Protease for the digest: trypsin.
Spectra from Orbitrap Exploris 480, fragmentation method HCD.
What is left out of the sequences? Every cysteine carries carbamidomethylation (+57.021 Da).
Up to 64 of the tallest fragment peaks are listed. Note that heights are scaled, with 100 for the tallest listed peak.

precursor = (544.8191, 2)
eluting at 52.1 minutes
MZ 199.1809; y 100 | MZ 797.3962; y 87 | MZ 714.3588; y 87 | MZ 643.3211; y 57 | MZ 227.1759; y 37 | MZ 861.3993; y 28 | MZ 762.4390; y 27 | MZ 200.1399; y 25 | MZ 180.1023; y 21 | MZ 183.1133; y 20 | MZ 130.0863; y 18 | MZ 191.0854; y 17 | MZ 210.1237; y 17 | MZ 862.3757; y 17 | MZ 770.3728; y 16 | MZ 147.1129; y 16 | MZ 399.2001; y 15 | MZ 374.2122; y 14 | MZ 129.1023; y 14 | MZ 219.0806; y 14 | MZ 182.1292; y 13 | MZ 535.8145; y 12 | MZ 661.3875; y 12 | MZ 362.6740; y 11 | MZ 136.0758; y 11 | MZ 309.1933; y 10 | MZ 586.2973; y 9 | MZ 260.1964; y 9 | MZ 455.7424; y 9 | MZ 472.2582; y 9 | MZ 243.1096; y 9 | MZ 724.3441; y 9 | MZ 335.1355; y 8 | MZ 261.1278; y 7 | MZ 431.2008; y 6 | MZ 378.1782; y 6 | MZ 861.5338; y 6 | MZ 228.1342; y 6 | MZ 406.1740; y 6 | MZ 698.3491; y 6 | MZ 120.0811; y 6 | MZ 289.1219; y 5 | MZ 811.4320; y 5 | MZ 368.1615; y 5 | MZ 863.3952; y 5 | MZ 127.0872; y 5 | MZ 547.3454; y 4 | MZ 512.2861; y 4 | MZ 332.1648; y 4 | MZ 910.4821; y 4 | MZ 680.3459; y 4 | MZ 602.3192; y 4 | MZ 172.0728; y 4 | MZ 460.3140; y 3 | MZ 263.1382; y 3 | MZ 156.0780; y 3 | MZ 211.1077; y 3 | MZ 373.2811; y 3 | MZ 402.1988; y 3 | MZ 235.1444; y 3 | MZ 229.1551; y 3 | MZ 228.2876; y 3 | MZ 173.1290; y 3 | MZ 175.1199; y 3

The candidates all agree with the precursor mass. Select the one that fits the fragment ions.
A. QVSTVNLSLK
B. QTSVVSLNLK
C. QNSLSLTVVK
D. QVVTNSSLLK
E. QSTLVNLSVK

Candidate D: QVVTNSSLLK.

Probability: 99%
Annotated peaks:
ion	m/z
y1	147.1129
y2	260.1964
y3	373.2811
y4	460.3140
y5	547.3454
y6	661.3875
y7	762.4390
b2	228.1342
y1-H2O	129.1023
y1-NH3	130.0863
b2-H2O	210.1237
b2-NH3	211.1077
b3-H2O	309.1933
b7-H2O	698.3491
b8-H2O	811.4320
a2	200.1399
precursor-H2O 2+	535.8145